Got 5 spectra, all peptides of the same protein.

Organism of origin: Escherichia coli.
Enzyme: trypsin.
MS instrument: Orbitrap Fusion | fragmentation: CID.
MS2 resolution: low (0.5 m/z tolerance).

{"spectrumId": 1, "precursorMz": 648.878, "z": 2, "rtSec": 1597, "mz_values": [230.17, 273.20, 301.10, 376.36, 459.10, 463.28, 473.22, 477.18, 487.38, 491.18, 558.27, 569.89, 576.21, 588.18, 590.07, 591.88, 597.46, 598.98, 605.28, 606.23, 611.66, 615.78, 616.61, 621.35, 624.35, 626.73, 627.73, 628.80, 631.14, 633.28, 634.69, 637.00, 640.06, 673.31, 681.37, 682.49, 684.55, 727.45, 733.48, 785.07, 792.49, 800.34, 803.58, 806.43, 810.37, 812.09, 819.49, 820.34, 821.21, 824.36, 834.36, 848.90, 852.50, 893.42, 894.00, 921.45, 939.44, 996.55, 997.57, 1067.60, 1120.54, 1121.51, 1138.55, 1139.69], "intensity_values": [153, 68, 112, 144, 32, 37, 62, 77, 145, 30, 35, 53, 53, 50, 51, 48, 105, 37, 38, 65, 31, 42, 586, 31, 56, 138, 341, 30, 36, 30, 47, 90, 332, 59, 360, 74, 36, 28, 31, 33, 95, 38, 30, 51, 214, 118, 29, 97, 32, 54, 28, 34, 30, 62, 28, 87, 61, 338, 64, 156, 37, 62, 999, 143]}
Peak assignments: 376.36 is y1+ +K(+229.16) | 477.18 is y2+ +T | 624.35 is y3+ +F | 681.37 is y4+ +G | 810.37 is y5+ +E | 996.55 is y6+ +W | 301.10 is b1+ +(+229.16)-A | 487.38 is b2+ +W | 616.61 is b3+ +E | 673.31 is b4+ +G | 820.34 is b5+ +F | 921.45 is b6+ +T | 273.20 is a1+ | 588.18 is a3+ | 893.42 is a6+ | 792.49 is y5-H2O+ or a5+ | 640.06 is precursor-H2O++ | 682.49 is y4+ isotope | 821.21 is b5+ isotope | 997.57 is y6+ isotope
Suggested sequence: (+229.16)-AWEGFTK(+229.16), 0.99

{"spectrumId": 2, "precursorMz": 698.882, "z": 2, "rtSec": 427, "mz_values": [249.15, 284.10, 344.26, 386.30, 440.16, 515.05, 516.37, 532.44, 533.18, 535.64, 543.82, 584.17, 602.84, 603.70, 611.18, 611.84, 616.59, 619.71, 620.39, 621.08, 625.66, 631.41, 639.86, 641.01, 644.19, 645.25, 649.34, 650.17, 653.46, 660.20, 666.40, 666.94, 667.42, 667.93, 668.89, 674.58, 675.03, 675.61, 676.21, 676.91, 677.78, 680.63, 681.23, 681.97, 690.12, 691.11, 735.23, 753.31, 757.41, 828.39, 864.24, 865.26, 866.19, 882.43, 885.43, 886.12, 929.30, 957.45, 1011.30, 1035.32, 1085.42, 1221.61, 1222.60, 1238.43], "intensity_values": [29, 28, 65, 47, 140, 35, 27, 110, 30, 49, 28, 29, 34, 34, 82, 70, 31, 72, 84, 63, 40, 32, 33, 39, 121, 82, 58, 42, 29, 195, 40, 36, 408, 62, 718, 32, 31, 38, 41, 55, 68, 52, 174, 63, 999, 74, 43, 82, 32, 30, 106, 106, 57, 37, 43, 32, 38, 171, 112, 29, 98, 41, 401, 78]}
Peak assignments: 440.16 is y3+ +QHR | 753.31 is y6+ +IAE | 882.43 is y7+ +E | 1011.30 is y8+ +E | 386.30 is b1+ +(+229.16)-R | 644.19 is b3+ +EE | 757.41 is b4+ +I | 828.39 is b5+ +A | 957.45 is b6+ +E | 1085.42 is b7+ +Q | 1222.60 is b8+ +H | 735.23 is y6-H2O+ | 690.12 is precursor-H2O++
Suggested sequence: (+229.16)-REEIAEQHR, 0.99

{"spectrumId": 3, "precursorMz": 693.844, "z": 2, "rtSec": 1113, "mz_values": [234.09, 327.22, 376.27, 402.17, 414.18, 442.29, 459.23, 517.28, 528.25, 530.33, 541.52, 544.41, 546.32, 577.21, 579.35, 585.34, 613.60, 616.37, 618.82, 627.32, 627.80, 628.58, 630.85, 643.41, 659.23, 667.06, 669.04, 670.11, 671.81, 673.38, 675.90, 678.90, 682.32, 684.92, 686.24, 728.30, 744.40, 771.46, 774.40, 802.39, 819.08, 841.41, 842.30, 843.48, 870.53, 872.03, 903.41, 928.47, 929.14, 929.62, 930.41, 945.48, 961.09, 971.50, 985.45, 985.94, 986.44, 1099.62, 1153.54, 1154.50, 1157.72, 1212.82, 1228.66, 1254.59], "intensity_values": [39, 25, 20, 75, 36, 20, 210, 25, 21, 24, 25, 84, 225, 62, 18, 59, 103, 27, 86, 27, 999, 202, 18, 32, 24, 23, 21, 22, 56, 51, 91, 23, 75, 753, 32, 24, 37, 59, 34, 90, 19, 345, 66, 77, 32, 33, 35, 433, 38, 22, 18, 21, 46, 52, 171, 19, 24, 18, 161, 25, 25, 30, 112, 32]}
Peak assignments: 234.09 is y2+ +TN | 402.17 is y4+ +PA | 459.23 is y5+ +G | 546.32 is y6+ +S | 659.23 is y7+ +I | 774.40 is y8+ +D | 728.30 is b4+ | 841.41 is b5+ +I | 928.47 is b6+ +S | 985.45 is b7+ +G | 1153.54 is b9+ +PA | 1254.59 is b10+ +T | 442.29 is y5-NH3+ | 528.25 is y6-H2O+ | 585.34 is a3+ | 684.92 is precursor-H2O++ | 842.30 is b5+ isotope | 1154.50 is b9+ isotope
Suggested sequence: (+229.16)-YGYDISGPATN, 0.99

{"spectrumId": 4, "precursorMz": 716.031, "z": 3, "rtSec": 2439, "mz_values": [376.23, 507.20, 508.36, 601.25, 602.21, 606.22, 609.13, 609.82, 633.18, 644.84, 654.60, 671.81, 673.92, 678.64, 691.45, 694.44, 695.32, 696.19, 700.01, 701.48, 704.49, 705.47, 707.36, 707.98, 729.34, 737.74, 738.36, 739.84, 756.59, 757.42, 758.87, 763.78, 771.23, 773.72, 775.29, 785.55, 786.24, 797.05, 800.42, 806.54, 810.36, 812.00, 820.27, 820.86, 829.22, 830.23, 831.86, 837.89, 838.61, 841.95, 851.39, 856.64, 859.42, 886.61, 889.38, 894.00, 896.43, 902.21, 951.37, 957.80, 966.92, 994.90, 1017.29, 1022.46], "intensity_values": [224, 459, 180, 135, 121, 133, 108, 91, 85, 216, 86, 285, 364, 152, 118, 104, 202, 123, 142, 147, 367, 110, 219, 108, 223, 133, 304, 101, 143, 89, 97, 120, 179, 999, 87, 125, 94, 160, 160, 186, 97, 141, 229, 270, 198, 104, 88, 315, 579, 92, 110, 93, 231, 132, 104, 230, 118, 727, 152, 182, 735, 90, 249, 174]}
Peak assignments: 376.23 is y1+ +K(+229.16) | 507.20 is y2+ +M | 606.22 is y3+ +V | 856.64 is y5+ +HL | 673.92 is y9++ | 738.36 is y10++ +Q | 773.72 is y11++ +A | 837.89 is y12++ +E | 902.21 is y13++ +Q | 966.92 is y14++ +E | 1017.29 is y15++ +T | 601.25 is b5+ | 800.42 is b7+ +AQ | 701.48 is y4-H2O+ | 508.36 is y2+ isotope
Suggested sequence: ITEQEAQEM(+15.99)VDHLVMK(+229.16), 0.99

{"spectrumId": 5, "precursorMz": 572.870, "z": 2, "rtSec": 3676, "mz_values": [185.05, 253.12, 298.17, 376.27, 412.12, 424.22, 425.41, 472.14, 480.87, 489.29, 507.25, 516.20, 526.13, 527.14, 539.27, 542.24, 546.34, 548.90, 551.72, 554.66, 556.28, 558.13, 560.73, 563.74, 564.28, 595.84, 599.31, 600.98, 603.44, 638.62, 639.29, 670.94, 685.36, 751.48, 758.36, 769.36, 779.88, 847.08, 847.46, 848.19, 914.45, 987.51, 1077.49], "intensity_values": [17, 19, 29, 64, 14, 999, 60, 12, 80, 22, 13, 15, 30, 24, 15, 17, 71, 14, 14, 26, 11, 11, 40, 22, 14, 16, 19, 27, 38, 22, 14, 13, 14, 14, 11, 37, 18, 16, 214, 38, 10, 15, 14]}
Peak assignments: 376.27 is y1+ +K(+229.16) | 489.29 is y2+ +I | 546.34 is y3+ +G | 603.44 is y4+ +G | 847.46 is y6+ +PF | 424.22 is y6++ | 480.87 is y7++ +I | 298.17 is b3+ +ALI | 542.24 is b5+ +PF | 599.31 is b6+ +G | 769.36 is b8+ +GI | 563.74 is precursor-H2O++
Suggested sequence: ALIPFGGIK(+229.16), 0.99

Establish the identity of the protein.
Formate acetyltransferase 1 (pflB, P09373).

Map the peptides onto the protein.
AWEGFTK (11-17), ALIPFGGIK (109-117), REEIAEQHR (221-229), YGYDISGPATN (241-251), ITEQEAQEMVDHLVMK (297-312).

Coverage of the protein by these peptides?
52 of 760 residues; coverage 7%.